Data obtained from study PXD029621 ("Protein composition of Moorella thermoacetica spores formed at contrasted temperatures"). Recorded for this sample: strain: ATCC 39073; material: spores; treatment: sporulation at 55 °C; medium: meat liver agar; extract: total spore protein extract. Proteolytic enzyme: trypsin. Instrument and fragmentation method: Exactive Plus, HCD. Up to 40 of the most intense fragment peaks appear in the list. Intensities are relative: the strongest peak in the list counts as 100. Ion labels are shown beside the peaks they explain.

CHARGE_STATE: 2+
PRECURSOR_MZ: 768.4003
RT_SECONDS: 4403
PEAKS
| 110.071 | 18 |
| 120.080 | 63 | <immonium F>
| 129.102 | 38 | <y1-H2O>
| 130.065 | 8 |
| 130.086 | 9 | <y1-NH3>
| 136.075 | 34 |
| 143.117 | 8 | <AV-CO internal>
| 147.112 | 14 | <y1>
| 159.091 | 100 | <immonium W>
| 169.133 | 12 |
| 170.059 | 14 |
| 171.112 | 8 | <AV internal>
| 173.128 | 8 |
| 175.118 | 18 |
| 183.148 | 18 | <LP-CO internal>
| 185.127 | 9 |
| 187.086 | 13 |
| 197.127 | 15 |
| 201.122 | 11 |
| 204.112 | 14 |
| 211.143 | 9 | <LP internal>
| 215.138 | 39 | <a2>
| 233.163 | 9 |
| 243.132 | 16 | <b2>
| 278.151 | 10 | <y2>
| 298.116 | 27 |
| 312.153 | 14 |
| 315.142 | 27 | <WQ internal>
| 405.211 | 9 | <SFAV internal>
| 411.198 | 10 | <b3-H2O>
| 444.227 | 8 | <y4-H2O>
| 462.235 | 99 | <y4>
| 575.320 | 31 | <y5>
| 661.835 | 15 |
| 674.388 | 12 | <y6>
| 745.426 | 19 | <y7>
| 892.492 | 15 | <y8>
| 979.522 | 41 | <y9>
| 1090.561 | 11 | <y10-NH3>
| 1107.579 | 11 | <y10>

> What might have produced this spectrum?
{"EIWQSFAVLPSMK": 0.99}

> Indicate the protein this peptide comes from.
GMP synthase [glutamine-hydrolyzing] (guaA, Q2RGP2), residues 434 to 446; it is shared, with other genes numbering 2.

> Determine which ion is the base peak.
m/z 159.091 represents immonium W, namely the immonium ion of tryptophan.